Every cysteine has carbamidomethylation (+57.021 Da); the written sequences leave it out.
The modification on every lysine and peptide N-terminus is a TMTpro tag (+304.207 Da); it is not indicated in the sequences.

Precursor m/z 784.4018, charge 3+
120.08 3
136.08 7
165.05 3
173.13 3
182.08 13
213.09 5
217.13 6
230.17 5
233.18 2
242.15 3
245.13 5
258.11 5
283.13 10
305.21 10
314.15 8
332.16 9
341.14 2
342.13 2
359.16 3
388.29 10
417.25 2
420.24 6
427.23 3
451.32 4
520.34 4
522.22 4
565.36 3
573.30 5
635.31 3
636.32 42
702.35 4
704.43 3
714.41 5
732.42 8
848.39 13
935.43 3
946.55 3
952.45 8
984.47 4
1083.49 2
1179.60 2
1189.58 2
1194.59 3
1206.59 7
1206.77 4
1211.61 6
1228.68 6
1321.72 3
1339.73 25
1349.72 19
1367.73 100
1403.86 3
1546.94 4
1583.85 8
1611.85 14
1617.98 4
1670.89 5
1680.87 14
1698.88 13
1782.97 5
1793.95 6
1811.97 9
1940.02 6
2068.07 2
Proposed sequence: DTDPDSKPFSLQETY
How sure: 0.99
Runners-up: none found
Mods: only the fixed ones | Elemental formula: C92[13C]14H161N19[15N]4O36 | Monoisotopic mass: 2350.1826 Da | Precursor mass error: +0.4 ppm | Share of listed intensity explained: 78% | Bonds covered: 11 of 14 | Measured neutral mass: 2350.184 Da
Peaks accounted for: {"y1": 182.08, "y2": 283.13, "y8": 984.47, "b1": 420.24, "b3": 636.32, "b5": 848.39, "b6": 935.43, "b7": 1367.73, "b9": 1611.85, "b10": 1698.88, "b11": 1811.97, "b12": 1940.02, "y4-H2O": 522.22, "b7-H2O": 1349.72, "b10-H2O": 1680.87, "b11-H2O": 1793.95, "a7": 1339.73, "a9": 1583.85, "a10": 1670.89, "internal DP": 213.09, "internal PF-CO": 217.13, "internal LQ": 242.15, "internal PF": 245.13, "internal QE": 258.11, "internal PFS-H2O": 314.15, "internal PFS": 332.16, "internal QET-H2O": 341.14, "internal QET": 359.16, "internal SK": 520.34, "internal PFSLQ": 573.30, "internal PFSLQE": 702.35, "internal PDSK": 732.42, "imm(F)": 120.08, "imm(Y)": 136.08, "intact tag": 305.21}

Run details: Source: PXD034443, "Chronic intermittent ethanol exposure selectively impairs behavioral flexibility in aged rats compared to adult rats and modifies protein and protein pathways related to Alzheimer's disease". Species: Rattus norvegicus. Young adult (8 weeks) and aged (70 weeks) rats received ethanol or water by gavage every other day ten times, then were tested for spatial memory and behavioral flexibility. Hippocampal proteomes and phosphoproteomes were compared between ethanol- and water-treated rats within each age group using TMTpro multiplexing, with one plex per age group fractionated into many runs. The sample: material: hippocampus; time: young adult (8 weeks old at start); tmt mix: ethanol gavage and water gavage rats; fraction: 17. Proteolysis: trypsin. Analysis was carried out on Q Exactive HF.